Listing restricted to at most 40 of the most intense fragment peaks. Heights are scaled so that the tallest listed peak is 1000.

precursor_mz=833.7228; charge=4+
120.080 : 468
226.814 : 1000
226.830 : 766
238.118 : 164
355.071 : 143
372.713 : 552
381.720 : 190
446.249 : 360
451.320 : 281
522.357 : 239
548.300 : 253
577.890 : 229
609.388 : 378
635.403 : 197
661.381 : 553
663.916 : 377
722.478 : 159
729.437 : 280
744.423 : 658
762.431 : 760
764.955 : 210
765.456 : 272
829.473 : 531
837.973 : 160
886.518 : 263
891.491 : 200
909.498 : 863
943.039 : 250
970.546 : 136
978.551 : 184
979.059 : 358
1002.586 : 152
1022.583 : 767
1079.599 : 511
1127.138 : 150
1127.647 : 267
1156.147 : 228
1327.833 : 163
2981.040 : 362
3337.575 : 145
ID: [+304.2071]-DAGITFIGPTVANIEAMGDK[+304.2071]LSAK[+304.2071], 99%
Chemical formula: C130[13C]21H250N30[15N]6O44S | Monoisotopic mass: 3330.8679 Da | Species: Bdellovibrio bacteriovorus | Order not fixed by the main ion series: D1-G3, P9-V11, N13-I14
Assignments:
120.080 → immonium F
451.320 → y1+
522.357 → y2+
548.300 → b3+
577.890 → y5++
609.388 → y3+
635.403 → y6++
661.381 → b4+
663.916 → y7++
722.478 → y4+
729.437 → y8++
744.423 → b5-H2O+
762.431 → b5+
764.955 → y9++
765.456 → y9++ M+1
829.473 → y10++
891.491 → b6-H2O+
909.498 → b6+
943.039 → y12++
978.551 → y13++
979.059 → y13++ M+1
1022.583 → b7+
1079.599 → b8+
1127.138 → y16++
1127.647 → y16++ M+1

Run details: The biological source of the sample is Bdellovibrio bacteriovorus HD100. Sample details: strain: HD100 and K-12 MG1655; material: cell pellet; genotype: wild type; medium: Ca/HEPES buffer. Proteolytic enzyme: trypsin. The instrument used was Orbitrap Fusion Lumos.